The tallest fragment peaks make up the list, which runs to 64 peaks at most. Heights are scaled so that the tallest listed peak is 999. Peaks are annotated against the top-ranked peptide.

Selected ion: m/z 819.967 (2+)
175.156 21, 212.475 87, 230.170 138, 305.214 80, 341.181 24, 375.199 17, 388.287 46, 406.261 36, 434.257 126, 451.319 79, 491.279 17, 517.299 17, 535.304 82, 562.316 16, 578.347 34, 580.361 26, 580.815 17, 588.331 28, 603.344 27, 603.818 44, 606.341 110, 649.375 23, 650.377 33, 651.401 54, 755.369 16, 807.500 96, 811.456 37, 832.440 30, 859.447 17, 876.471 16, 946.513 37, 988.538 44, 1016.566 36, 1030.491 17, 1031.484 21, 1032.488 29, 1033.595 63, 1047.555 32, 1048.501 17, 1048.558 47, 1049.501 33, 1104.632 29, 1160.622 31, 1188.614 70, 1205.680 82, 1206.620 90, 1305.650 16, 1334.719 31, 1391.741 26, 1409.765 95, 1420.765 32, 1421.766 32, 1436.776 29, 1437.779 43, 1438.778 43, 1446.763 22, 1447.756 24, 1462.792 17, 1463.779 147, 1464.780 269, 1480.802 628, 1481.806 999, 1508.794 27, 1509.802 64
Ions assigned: 451.32 is y(1) | 580.36 is y(2) | 651.40 is y(3) | 807.50 is y(4) | 1033.60 is y(6) | 517.30 is y(6)++ | 1104.63 is y(7) | 1205.68 is y(8) | 603.34 is y(8)++ | 434.26 is b(1) | 535.30 is b(2) | 606.34 is b(3) | 832.44 is b(5) | 988.54 is b(6) | 1188.61 is b(8) | 1016.57 is y(6)-NH3 | 588.33 is b(3)-H2O | 406.26 is a(1) | 578.35 is a(3) | 1160.62 is a(8) | 811.46 is p-NH3++ | 305.21 is intact tag
Call: [+304.2071]-ETAPERAEK[+304.2071] (prob. 99%)
Modified residues: a TMTpro tag on the N-terminus and a TMTpro tag on K9
Calculated monoisotopic mass: 1637.9234 Da
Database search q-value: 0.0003
From protein: Microtubule-associated protein 2 (Map2, P15146)
Residues the ladder does not order: P4-E5

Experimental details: The sample was taken from Rattus norvegicus. The sample: material: whole brain. enzyme=trypsin. Data were collected with HCD fragmentation on Orbitrap Fusion.